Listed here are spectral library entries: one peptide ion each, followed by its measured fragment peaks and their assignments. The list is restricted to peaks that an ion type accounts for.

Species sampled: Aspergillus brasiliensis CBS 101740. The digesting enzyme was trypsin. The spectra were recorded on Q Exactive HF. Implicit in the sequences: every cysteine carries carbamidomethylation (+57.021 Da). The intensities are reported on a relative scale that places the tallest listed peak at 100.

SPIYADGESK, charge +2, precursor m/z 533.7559
84.082 29 imm(K-NH3)
86.097 100 imm(L/I)
129.102 55 y(1)-H2O
130.086 33 y(1)-NH3
136.075 19 imm(Y)
147.112 36 y(1)
157.097 75 a(2)
183.148 40 internal PI-CO
185.091 63 b(2)
211.143 16 internal PI
234.144 31 y(2)
298.175 18 b(3)
420.210 32 y(4)
606.269 33 y(6)
769.335 78 y(7)
882.420 24 y(8)
Confidence in the match: secure